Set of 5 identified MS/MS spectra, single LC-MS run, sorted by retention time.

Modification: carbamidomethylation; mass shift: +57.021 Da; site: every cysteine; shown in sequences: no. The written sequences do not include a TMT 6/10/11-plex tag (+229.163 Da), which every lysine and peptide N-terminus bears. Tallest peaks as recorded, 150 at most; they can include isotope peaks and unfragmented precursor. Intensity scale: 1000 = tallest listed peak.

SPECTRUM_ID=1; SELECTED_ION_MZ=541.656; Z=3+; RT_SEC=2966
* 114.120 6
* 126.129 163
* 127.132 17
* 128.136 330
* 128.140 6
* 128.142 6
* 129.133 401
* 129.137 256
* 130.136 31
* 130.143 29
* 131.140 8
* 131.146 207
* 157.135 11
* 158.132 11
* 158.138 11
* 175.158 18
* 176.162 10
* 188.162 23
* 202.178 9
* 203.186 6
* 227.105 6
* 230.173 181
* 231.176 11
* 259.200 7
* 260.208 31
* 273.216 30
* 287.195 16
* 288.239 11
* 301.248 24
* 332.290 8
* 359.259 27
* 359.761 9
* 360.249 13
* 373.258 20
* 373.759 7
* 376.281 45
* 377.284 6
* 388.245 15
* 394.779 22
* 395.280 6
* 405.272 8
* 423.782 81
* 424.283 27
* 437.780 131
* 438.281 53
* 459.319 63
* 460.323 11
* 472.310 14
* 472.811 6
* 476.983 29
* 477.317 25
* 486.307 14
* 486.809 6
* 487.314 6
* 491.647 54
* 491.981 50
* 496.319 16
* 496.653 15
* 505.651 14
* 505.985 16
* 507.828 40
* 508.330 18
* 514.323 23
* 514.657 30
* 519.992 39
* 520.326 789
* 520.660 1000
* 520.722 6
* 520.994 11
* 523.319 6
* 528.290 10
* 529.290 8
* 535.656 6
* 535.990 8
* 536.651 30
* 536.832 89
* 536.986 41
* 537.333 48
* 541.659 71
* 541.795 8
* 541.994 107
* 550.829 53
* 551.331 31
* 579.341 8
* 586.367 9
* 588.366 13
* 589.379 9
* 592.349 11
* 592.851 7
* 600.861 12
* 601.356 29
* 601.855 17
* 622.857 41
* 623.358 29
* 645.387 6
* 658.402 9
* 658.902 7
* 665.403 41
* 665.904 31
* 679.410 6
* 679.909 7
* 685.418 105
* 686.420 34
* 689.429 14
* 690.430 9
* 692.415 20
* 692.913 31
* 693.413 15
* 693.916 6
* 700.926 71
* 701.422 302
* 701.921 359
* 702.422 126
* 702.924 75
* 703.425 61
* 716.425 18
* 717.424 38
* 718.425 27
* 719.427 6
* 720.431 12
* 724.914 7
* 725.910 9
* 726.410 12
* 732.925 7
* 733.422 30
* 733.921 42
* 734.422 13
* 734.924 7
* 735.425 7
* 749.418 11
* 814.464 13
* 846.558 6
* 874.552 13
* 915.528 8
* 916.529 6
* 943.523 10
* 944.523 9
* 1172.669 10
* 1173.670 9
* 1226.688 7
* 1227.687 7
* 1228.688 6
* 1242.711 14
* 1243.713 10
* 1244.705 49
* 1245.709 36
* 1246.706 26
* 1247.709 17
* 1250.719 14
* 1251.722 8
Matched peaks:
precursor-CH4SO+++ isotope 520.660
precursor-CH4SO+++ 520.326
tag reporter 129.133
tag reporter 128.136
tag reporter 129.137
tag reporter 131.146
whole tag 230.173
tag reporter 126.129
b4++ 437.780
precursor+++ isotope 541.994
y4-CH4SO+ 685.418
precursor+++ 541.659
y2-CH4SO+ 459.319
b6++ 550.829
b4++ isotope 438.281
y1+ 376.281
y4-CH4SO+ isotope 686.420
tag reporter 130.136
b6++ isotope 551.331
tag reporter 130.143
b3++ 373.258
tag reporter 127.132
b1+ 287.195
b2+ 388.245
b5++ 486.307
a2+ 360.249
b4+ 874.552
y5-CH4SO+ 814.464
y3-CH4SO+ 588.366
y2-CH4SO+ isotope 460.323
whole tag isotope 231.176
y4+ 749.418
precursor-CH4SO+++ 2nd isotope 520.994
precursor-H2O+++ isotope 535.990
tag reporter 131.140
b3++ isotope 373.759
a1+ 259.200
y2+ 523.319
tag reporter 128.142
a4+ 846.558
b5++ isotope 486.809
b5++ 2nd isotope 487.314
tag reporter 128.140
precursor-H2O+++ 535.656
y1+ isotope 377.284
ID: GTKEPEM[Oxidation]K
Posterior probability: 0.90
Could also be: none in contention
From protein: L-lactate permease (Dhaf_3406, B8FPJ2)
Position in protein: 282-289
Neutral mass: 1621.946 Da

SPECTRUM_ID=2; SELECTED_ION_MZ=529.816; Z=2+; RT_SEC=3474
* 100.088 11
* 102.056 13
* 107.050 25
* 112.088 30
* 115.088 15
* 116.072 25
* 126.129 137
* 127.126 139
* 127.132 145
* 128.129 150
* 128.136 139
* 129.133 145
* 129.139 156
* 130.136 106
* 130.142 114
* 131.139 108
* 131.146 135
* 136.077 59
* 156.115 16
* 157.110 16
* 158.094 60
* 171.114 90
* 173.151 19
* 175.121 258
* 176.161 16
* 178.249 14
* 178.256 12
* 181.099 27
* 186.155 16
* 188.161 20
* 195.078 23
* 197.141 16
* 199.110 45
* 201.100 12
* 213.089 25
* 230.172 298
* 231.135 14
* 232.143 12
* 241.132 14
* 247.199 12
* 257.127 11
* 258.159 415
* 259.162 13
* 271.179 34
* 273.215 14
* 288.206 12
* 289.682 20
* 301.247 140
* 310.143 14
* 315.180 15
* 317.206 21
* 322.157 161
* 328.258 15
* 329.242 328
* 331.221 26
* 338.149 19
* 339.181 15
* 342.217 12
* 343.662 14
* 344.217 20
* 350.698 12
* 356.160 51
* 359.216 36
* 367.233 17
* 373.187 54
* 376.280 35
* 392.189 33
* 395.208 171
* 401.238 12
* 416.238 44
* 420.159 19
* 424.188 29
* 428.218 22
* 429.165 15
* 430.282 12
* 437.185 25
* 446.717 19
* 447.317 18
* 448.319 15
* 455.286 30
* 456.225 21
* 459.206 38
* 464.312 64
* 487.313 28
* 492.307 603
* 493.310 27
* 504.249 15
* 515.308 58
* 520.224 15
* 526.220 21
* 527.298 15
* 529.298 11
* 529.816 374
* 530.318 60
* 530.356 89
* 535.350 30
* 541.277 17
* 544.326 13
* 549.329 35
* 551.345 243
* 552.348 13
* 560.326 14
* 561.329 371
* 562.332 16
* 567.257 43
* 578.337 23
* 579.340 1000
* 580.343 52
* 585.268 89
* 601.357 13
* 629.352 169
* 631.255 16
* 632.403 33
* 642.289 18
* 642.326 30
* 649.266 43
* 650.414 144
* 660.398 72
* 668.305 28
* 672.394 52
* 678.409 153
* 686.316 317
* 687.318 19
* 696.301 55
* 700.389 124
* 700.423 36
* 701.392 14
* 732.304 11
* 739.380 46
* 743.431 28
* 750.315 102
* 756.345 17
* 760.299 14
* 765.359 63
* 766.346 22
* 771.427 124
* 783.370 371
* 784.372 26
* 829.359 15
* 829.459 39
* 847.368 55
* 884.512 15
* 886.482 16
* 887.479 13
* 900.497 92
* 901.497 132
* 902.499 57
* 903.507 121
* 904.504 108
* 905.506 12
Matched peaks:
precursor++ 529.816
whole tag 230.172
y1+ 175.121
b4+ 629.352
tag reporter 129.139
tag reporter 128.129
tag reporter 127.132
tag reporter 129.133
tag reporter 128.136
tag reporter 127.126
tag reporter 126.129
tag reporter 131.146
b5+ 700.389
b6+ 771.427
tag reporter 130.142
tag reporter 131.139
tag reporter 130.136
y1-NH3+ 158.094
precursor++ isotope 530.318
b3+ 515.308
a5+ 672.394
b2+ 416.238
b1+ 359.216
y7+ 700.423
y2-NH3+ 271.179
Imm-R-NH3 112.088
a3+ 487.313
a6+ 743.431
a1+ 331.221
y1-H2O+ 157.110
b7+ 884.512
y5-NH3+ 527.298
b5+ isotope 701.392
Imm-E 102.056
y5+ 544.326
a4+ 601.357
y3-NH3+ 342.217
y4+ 430.282
y2+ 288.206
ID: EGVNAALR
Posterior probability: 0.90
Could also be: none in contention
From protein: Glyceraldehyde-3-phosphate dehydrogenase (Dhaf_2637, B8FW51)
Position in protein: 256-263
Neutral mass: 1057.617 Da

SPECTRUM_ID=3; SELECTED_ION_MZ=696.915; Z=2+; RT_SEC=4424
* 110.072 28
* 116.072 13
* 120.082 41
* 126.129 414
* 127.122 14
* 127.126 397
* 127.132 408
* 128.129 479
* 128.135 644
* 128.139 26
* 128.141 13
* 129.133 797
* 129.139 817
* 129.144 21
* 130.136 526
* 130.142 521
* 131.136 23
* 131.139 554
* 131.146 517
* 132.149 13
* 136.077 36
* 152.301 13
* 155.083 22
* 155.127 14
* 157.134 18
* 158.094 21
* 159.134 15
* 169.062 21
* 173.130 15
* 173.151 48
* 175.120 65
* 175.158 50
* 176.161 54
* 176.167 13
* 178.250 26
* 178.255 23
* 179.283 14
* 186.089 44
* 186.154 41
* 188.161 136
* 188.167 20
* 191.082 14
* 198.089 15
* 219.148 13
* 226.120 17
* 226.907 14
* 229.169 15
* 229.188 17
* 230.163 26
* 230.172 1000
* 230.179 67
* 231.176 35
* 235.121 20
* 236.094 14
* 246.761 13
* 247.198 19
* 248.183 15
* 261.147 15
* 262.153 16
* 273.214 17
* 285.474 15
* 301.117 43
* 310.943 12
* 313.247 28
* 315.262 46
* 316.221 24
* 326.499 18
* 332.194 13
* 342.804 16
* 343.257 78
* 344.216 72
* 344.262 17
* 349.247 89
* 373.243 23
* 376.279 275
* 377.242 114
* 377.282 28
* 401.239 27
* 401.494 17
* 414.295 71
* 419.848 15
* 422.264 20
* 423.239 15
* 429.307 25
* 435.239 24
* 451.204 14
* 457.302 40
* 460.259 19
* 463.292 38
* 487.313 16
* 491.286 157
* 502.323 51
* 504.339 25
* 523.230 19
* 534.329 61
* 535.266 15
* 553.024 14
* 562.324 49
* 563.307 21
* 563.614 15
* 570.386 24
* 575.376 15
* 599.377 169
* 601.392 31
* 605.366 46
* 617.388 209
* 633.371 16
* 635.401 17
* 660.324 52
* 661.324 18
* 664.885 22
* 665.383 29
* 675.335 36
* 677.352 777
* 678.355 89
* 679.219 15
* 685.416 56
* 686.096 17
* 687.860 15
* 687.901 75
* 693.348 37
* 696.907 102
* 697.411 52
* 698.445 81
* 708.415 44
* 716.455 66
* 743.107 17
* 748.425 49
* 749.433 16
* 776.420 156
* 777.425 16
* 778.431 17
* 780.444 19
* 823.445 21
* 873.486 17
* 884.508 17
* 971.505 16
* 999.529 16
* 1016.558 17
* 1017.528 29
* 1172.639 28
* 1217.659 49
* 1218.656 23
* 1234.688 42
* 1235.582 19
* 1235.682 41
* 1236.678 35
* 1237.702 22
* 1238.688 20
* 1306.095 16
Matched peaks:
whole tag 230.172
tag reporter 129.139
tag reporter 129.133
tag reporter 128.135
tag reporter 131.139
tag reporter 130.136
tag reporter 130.142
tag reporter 131.146
tag reporter 128.129
tag reporter 126.129
tag reporter 127.132
tag reporter 127.126
y1+ 376.279
b1+ 344.216
b4+ 685.416
y3-H2O+ 502.323
y5+ 708.415
b2+ 457.302
whole tag isotope 231.176
y1+ isotope 377.282
tag reporter 128.139
a2+ 429.307
b3+ 570.386
a1+ 316.221
tag reporter 131.136
tag reporter 129.144
y6+ 823.445
y7-NH3++ 460.259
tag reporter 127.122
tag reporter isotope 132.149
tag reporter 128.141
ID: NLLDSTSGK
Posterior probability: 0.90
Could also be: none in contention
From protein: ATP-dependent helicase/nuclease subunit A (addA, B8FXD7)
Position in protein: 1265-1273
Neutral mass: 1391.815 Da

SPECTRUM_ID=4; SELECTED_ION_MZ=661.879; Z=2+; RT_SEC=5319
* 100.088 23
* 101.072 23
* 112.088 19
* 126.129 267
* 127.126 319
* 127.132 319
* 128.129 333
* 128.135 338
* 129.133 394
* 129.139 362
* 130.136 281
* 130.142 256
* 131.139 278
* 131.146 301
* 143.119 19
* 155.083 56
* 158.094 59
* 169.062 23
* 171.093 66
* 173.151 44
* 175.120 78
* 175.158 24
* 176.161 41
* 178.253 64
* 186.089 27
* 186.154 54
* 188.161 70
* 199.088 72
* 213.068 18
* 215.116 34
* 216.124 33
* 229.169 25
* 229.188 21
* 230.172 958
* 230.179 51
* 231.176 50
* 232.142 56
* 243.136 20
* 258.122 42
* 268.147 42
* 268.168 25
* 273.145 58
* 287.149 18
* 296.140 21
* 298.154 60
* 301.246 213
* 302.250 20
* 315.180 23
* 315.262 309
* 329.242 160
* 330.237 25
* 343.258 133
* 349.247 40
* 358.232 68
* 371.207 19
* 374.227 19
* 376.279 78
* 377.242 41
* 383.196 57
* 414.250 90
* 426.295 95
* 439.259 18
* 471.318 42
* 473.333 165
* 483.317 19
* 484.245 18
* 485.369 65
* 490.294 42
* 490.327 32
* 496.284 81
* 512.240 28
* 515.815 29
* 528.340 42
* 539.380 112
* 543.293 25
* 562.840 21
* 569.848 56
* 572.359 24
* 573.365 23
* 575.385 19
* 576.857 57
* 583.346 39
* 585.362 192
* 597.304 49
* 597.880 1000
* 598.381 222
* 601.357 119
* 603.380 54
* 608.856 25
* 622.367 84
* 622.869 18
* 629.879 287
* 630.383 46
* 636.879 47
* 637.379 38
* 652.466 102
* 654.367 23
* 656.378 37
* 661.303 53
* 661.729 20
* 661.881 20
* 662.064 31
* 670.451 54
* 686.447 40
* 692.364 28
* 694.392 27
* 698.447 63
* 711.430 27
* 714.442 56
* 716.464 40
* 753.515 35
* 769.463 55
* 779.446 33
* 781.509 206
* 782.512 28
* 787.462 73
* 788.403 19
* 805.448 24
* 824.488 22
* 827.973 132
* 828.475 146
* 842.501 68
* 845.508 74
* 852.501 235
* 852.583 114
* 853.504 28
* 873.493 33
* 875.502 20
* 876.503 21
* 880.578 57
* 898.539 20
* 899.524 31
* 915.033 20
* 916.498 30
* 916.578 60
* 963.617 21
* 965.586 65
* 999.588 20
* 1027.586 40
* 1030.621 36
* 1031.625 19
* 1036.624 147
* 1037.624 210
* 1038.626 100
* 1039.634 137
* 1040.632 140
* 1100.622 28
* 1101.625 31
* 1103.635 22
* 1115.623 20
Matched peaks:
whole tag 230.172
tag reporter 129.133
tag reporter 129.139
tag reporter 128.135
tag reporter 128.129
tag reporter 127.126
tag reporter 127.132
a1+ 315.262
tag reporter 131.146
precursor-CH4SO++ 629.879
tag reporter 130.136
tag reporter 131.139
tag reporter 126.129
tag reporter 130.142
b5-CH4SO+ 781.509
b1+ 343.258
b3-CH4SO+ 539.380
b4-CH4SO+ 652.466
b2-CH4SO+ 426.295
y4-CH4SO+ 414.250
y1+ 175.120
b5+ 845.508
b4-H2O+ 698.447
y1-NH3+ 158.094
b6-CH4SO+ 880.578
y2+ 232.142
y7-CH4SO+ 769.463
b3+ 603.380
whole tag isotope 231.176
precursor-CH4SO++ isotope 630.383
b2+ 490.294
b4+ 716.464
y6-CH4SO+ 656.378
y2-NH3+ 215.116
y8-CH4SO+ 916.498
b5-CH4SO+ isotope 782.512
y5-CH4SO+ 543.293
y3-CH4SO+ 315.180
precursor++ 661.881
a3+ 575.385
Imm-R-NH3 112.088
ID: IM[Oxidation]ILEVM[Oxidation]GR
Posterior probability: 0.90
Could also be: none in contention
From protein: ATP-dependent 6-phosphofructokinase (pfkA, B8FUE2)
Position in protein: 188-196
Neutral mass: 1321.743 Da

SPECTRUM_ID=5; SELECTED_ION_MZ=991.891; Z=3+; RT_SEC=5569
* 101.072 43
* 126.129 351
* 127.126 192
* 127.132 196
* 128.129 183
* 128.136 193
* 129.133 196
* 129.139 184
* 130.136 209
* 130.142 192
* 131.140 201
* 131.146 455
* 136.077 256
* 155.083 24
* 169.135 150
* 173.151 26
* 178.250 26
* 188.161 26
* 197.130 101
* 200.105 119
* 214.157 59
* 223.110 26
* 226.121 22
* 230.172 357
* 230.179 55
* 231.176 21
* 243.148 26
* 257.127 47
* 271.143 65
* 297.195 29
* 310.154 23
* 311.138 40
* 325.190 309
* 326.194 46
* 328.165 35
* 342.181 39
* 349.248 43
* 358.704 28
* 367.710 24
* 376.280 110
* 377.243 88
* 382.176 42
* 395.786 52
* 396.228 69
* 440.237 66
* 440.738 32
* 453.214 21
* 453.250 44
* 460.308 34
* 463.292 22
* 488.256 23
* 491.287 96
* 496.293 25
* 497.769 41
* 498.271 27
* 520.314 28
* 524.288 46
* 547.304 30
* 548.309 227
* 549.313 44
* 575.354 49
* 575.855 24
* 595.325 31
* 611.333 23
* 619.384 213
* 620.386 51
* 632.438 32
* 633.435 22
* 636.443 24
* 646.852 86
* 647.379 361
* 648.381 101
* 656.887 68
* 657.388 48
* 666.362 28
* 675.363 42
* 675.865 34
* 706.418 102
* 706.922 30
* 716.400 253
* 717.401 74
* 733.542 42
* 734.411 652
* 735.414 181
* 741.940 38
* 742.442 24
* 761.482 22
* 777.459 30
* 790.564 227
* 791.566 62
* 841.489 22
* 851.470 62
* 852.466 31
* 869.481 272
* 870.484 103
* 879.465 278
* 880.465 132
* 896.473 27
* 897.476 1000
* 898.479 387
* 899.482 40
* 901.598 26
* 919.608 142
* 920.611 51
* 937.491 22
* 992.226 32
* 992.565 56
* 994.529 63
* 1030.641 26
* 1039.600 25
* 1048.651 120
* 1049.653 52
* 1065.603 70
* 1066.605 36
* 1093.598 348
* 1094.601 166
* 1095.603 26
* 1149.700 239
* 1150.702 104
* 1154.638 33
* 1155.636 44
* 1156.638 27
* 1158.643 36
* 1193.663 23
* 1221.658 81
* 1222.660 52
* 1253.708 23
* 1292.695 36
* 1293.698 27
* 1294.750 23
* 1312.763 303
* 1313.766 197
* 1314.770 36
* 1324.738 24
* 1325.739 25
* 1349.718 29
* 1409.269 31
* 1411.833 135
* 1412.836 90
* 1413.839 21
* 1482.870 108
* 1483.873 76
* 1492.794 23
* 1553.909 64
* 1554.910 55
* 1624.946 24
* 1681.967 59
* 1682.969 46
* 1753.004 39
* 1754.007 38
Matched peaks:
b6+ 897.476
b5+ 734.411
tag reporter 131.146
b6+ isotope 898.479
b4+ 647.379
whole tag 230.172
tag reporter 126.129
b8+ 1093.598
int. PVQ 325.190
y7+ 1312.763
b6-H2O+ 879.465
a6+ 869.481
Imm-Y 136.077
b5-H2O+ 716.400
y6+ 1149.700
b3+ 548.309
y3+ 790.564
a4+ 619.384
tag reporter 130.136
tag reporter 131.140
y7+ isotope 1313.766
tag reporter 127.132
tag reporter 129.133
tag reporter 128.136
tag reporter 127.126
tag reporter 130.142
tag reporter 129.139
tag reporter 128.129
b5+ isotope 735.414
b8+ isotope 1094.601
int. PV-CO 169.135
y4+ 919.608
y8+ 1411.833
b6-H2O+ isotope 880.465
y5+ 1048.651
int. QA 200.105
y1+ 376.280
y9+ 1482.870
y6+ isotope 1150.702
a6+ isotope 870.484
y8++ 706.418
int. PV 197.130
b4+ isotope 648.381
b2+ 491.287
y8+ isotope 1412.836
b1+ 377.243
b9+ 1221.658
y9+ isotope 1483.873
b5-H2O+ isotope 717.401
a8+ 1065.603
int. PVQA 396.228
y7++ 656.887
int. NGV 271.143
y10+ 1553.909
b7+ 994.529
y3+ isotope 791.566
y12+ 1681.967
y10+ isotope 1554.910
y3++ 395.786
y5+ isotope 1049.653
b9+ isotope 1222.660
a4+ isotope 620.386
y4+ isotope 920.611
y6++ 575.354
y7++ isotope 657.388
int. QAG 257.127
int. PVQ isotope 326.194
y12+ isotope 1682.969
int. PVQAGA 524.288
b3+ isotope 549.313
y18-NH3++ 1155.636
int. PVQAG 453.250
a1+ 349.248
Imm-Q 101.072
y2+ 733.542
b6+ 2nd isotope 899.482
y13+ 1753.004
y9++ 741.940
y13+ isotope 1754.007
b10+ 1292.695
a8+ isotope 1066.605
y7+ 2nd isotope 1314.770
int. QAGA 328.165
y4++ 460.308
y8++ isotope 706.922
y10++ 777.459
b11+ 1349.718
a3+ 520.314
b10+ isotope 1293.698
y5-H2O+ 1030.641
y4-H2O+ 901.598
b8+ 2nd isotope 1095.603
y6++ isotope 575.855
y11+ 1624.946
y9++ isotope 742.442
int. YPVQ 488.256
y7-H2O+ 1294.750
a9+ 1193.663
a2+ 463.292
y12++ 841.489
y8+ 2nd isotope 1413.839
whole tag isotope 231.176
ID: FNGVSYPVQAGAAAVYTEEGKK
Posterior probability: 0.99
Could also be: none in contention
From protein: LL-diaminopimelate aminotransferase (dapL, Q18T09)
Position in protein: 292-313
Neutral mass: 2972.651 Da

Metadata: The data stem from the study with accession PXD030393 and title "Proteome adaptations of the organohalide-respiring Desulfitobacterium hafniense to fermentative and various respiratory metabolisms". The sample is from Desulfitobacterium hafniense DCB-2. Experimental condition: strain: DCB-2; material: cells; extract: OFF-Gel peptide fraction; fraction: 07. Peptides were produced with trypsin as the protease. Instrument: Orbitrap Fusion Lumos, HCD.